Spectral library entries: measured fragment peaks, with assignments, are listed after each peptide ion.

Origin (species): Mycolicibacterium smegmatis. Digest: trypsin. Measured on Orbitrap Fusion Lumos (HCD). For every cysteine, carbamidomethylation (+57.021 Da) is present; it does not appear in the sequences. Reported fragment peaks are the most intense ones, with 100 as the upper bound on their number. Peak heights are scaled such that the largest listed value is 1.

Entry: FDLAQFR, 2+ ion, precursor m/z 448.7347
832.734	0.083
749.389	0.291 "y6"
634.365	0.502 "y5"
599.387	0.218
521.281	0.477 "y4"
486.302	0.143
431.032	0.110
363.022	0.276
362.025	1.000
361.025	0.521
360.027	0.297
344.016	0.198
343.016	0.105
298.212	0.084
263.102	0.216 "b2"
263.072	0.090
251.067	0.072
235.107	0.157 "a2"
217.096	0.158
185.128	0.171
178.211	0.350
175.119	0.116 "y1"
171.137	0.262
157.133	0.158
120.080	0.647 "imm F"
97.549	0.039
94.405	0.037
92.734	0.034
Reliability: 0.95